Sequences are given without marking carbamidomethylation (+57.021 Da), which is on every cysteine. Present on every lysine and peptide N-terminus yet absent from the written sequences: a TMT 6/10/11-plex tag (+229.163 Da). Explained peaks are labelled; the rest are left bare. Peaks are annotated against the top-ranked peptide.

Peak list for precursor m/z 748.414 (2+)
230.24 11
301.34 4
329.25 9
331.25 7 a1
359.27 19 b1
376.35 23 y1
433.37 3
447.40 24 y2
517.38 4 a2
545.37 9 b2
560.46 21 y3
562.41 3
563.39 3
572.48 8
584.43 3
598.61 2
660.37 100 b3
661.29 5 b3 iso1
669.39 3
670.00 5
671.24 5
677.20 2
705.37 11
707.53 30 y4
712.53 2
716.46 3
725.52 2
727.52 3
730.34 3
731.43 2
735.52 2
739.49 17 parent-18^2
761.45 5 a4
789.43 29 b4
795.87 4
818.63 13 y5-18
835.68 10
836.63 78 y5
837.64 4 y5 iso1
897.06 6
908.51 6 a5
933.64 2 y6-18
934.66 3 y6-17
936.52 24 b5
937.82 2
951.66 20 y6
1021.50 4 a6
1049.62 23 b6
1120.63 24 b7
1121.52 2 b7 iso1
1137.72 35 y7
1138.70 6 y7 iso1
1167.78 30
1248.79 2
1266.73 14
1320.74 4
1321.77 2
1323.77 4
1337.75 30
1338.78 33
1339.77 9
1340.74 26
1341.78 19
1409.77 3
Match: EWDEFLAK
Estimated confidence: 0.99
Modifications: only the fixed ones; Elemental formula: C65[13C]8H108N12[15N]2O19; Theoretical neutral mass: 1494.8124 Da; Intensity explained: 65%; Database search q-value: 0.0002; Source protein: Chromatin assembly factor 1 subunit A (CHAF1A, Q13111); Observed mass: 1494.813 Da; Order not fixed by the main ion series: none

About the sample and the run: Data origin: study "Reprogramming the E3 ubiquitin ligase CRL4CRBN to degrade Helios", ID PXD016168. Derived from Homo sapiens. Digestion was done with trypsin. MS2 spectra: CID, acquired on Orbitrap Fusion Lumos. MS2 resolution: low (0.5 m/z tolerance).